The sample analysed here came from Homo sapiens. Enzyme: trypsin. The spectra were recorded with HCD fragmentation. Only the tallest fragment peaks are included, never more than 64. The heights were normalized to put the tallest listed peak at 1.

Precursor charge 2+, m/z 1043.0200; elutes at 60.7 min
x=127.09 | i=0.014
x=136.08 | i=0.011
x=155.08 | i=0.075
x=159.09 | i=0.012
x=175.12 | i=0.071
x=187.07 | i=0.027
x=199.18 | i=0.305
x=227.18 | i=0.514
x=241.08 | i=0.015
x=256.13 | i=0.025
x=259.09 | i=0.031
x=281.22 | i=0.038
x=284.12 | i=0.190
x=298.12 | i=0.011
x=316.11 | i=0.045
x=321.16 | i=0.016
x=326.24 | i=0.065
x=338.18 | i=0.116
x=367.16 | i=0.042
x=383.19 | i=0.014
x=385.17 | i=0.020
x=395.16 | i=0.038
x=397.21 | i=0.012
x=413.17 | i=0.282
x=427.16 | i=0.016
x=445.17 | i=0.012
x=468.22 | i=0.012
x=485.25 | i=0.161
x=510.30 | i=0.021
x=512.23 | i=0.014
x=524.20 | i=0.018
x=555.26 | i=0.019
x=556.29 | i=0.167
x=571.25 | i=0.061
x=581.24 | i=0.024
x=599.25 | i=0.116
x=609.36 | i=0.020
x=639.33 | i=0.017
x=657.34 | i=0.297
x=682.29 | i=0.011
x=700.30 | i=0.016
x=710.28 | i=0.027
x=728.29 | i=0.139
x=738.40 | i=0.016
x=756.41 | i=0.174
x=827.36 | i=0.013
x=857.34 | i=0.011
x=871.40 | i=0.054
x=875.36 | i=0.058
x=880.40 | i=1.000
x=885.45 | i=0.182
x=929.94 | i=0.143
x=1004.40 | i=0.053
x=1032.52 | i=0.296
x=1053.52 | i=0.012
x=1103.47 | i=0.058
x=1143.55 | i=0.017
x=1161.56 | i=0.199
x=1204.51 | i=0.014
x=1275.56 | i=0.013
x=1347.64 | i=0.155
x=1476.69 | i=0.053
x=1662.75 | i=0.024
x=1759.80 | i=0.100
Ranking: {"LLVPGEEWEFEVTAFYR": "99%"}
Modifications: none; Molecular formula: C100H141N21O28; Calculated mass: 2084.0255 Da; Matched intensity: 89%; Bonds covered: 14 of 16
Ions assigned:
880.40	y14^2
227.18	b2
199.18	a2
657.34	y5
1032.52	y8
413.17	int. PGEE
1161.56	y9
284.12	int. PGE
885.45	y7
756.41	y6
556.29	y4
485.25	y3
1347.64	y10
929.94	y15^2
728.29	int. PGEEWE
338.18	y2
599.25	int. PGEEW
1759.80	y14
155.08	int. PG
175.12	y1
326.24	b3
871.40	y14-H2O^2
1476.69	y11
316.11	int. GEE
259.09	int. EE
187.07	int. GE
1662.75	y13
609.36	b6
1143.55	y9-H2O
321.16	y2-NH3
738.40	b7
427.16	int. EEW-H2O
241.08	int. EE-H2O
127.09	int. PG-CO
383.19	int. VPGE
445.17	int. EEW
159.09	imm W
468.22	y3-NH3
136.08	imm Y